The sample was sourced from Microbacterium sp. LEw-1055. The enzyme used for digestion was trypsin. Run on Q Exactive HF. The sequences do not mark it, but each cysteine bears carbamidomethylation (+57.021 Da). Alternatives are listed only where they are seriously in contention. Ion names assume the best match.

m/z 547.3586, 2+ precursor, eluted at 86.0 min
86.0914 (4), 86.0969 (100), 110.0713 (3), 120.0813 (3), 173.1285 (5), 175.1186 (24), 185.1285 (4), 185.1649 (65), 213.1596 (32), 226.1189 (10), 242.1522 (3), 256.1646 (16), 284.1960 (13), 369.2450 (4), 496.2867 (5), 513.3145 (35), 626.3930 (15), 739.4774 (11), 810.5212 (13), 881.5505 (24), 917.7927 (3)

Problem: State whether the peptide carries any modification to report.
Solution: No reportable modification.

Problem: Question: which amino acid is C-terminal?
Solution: That is arginine (R).

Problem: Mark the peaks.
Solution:
mz,ion
175.1186,y1
513.3145,y4
626.3930,y5
739.4774,y6
810.5212,y7
881.5505,y8
213.1596,b2
284.1960,b3
496.2867,y4-NH3
185.1649,a2
185.1285,int. AL
226.1189,int. PQ
256.1646,int. AAL
86.0969,Imm-L/I

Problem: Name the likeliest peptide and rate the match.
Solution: LVAALLPQLR
How sure: 99%
Other contenders: n/a

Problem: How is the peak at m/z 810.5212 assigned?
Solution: The signal at m/z 810.5212 corresponds to y7, namely the last 7 residues (ALLPQLR), charge 1+.

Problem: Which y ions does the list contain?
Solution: y1, y4, y5, y6, y7 and y8.